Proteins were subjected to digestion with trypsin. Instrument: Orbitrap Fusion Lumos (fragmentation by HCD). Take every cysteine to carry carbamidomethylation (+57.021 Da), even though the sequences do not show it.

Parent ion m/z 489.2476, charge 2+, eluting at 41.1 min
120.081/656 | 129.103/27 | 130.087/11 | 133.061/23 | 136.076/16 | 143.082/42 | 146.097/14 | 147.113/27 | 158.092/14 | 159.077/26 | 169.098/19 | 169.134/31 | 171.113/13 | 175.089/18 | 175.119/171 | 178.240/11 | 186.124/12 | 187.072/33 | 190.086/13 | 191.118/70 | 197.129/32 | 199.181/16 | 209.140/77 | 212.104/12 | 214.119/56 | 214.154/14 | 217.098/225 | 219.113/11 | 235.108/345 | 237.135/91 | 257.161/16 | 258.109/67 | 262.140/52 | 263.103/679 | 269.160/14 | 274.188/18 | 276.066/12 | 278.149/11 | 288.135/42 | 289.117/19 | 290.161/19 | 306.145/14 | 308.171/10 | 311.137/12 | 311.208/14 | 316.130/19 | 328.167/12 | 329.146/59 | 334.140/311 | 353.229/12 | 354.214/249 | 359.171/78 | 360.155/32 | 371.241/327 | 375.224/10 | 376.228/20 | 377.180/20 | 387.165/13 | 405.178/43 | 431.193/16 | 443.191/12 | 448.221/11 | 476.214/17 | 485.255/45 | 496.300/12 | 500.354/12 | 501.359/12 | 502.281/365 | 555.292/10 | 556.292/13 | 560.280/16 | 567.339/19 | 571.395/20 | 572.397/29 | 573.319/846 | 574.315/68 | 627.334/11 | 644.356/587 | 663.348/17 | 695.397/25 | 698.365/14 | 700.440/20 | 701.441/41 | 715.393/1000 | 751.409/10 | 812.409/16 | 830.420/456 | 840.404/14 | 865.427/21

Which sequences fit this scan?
{"FDAAAMPVR": "99%"}

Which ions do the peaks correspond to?
- y1, 175.119
- y2, 274.188
- y3, 371.241
- y4, 502.281
- y5, 573.319
- y6, 644.356
- y7, 715.393
- y8, 830.420
- b2, 263.103
- b3, 334.140
- b4, 405.178
- b5, 476.214
- y1-NH3, 158.092
- y2-NH3, 257.161
- y3-H2O, 353.229
- y3-NH3, 354.214
- y4-NH3, 485.255
- y5-NH3, 556.292
- y6-NH3, 627.334
- y7-NH3, 698.365
- y8-H2O, 812.409
- b3-H2O, 316.130
- b4-H2O, 387.165
- a2, 235.108
- a3, 306.145
- a4, 377.180
- a5, 448.221
- int(AA), 143.082
- int(DA-CO), 159.077
- int(PV-CO), 169.134
- int(DA), 187.072
- int(PV), 197.129
- int(AAA), 214.119
- int(DAA), 258.109
- int(MPV), 328.167
- int(DAAA), 329.146
- imm F, 120.081

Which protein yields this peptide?
3-oxoacyl-[acyl-carrier-protein] synthase 2 (Moth_0950, Q2RJX3), residues 40 to 48.

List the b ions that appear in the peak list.
b2, b3, b4 and b5.